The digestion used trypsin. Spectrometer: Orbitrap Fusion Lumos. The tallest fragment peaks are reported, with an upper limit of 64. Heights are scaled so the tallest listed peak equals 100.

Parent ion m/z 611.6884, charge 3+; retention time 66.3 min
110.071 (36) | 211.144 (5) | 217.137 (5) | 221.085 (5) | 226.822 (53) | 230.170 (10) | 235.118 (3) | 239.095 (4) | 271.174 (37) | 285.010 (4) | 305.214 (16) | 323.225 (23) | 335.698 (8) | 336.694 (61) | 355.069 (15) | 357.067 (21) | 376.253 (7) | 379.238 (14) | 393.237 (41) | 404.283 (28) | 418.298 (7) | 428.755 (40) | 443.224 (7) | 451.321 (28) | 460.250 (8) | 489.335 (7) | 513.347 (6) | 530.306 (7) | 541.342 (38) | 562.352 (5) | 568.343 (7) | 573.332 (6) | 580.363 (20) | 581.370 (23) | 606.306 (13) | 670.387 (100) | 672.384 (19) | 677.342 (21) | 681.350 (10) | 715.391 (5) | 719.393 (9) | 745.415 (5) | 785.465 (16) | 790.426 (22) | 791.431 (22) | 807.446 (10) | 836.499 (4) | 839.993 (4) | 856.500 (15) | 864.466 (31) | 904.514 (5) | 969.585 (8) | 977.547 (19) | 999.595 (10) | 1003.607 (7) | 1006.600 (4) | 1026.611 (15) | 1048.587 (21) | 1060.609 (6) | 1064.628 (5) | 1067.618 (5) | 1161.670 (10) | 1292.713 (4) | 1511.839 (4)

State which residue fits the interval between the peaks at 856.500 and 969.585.
Gap: 113.085 | Match: leucine or isoleucine (L/I) | Residue mass: 113.084

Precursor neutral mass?
1832.043 Da, from (m/z − 1.00728) × 3.

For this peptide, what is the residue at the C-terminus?
Arginine, i.e. R.

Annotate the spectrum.
y_4: 460.25
y_5 +I: 573.33
y_6 +P: 670.39
y_6++: 335.70
y_7 +H: 807.45
y_8 +G: 864.47
y_9 +L: 977.55
y_10 +A: 1048.59
y_11 +L: 1161.67
y_12 +M: 1292.71
y_13++ +H: 715.39
b_1 +[TMTpro]-V: 404.28
b_2 +H: 541.34
b_2++: 271.17
b_3 +M: 672.38
b_3++: 336.69
b_4 +L: 785.47
b_4++: 393.24
b_5 +A: 856.50
b_5++: 428.76
b_6 +L: 969.59
b_7 +G: 1026.61
y_4-NH3: 443.22
y_7-NH3: 790.43
a_2: 513.35
internal-PI: 211.14
internal-HP: 235.12
H immonium: 110.07
intact tag: 305.21
y_7-NH3 isotope: 791.43

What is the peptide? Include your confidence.
[TMTpro]-VHMLALGHPILGDR - almost certain, 99%

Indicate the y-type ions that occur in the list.
y4, y5, y6, y7, y8, y9, y10, y11, y12 and y13.